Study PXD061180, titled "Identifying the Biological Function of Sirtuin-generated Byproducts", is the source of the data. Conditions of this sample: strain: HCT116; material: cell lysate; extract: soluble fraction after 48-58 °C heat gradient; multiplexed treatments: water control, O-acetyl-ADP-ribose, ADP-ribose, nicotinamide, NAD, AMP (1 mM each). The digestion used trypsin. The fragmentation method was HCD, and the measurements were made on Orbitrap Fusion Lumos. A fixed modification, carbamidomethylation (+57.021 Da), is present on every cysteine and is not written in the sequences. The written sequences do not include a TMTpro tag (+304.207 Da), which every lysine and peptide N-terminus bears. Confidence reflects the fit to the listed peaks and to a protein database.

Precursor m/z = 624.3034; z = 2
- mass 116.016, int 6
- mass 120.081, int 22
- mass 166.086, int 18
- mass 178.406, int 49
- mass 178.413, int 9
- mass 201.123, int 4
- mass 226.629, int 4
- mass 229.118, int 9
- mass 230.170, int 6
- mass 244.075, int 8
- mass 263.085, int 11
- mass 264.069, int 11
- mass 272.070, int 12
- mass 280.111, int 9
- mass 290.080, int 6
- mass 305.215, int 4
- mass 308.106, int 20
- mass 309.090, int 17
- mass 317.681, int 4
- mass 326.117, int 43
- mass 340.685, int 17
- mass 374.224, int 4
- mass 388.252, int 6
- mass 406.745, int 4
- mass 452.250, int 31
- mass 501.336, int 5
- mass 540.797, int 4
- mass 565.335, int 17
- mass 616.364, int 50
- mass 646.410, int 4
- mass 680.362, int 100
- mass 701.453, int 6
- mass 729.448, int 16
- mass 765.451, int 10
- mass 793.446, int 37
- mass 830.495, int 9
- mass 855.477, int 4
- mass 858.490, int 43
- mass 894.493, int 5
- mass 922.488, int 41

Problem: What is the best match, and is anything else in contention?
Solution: DM[Oxidation]LLECF (85%); alternatively M[Oxidation]DLLECF (15%)
The order of two neighbouring residues is in doubt.

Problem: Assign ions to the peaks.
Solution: 120.081 = imm(F), 166.086 = y1, 305.215 = tag ion, 308.106 = y2-H2O, 326.117 = y2, 616.364 = b3-CH4SO, 680.362 = b3, 729.448 = b4-CH4SO, 765.451 = a4, 793.446 = b4, 858.490 = b5-CH4SO, 894.493 = a5, 922.488 = b5

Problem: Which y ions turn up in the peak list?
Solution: y1 and y2.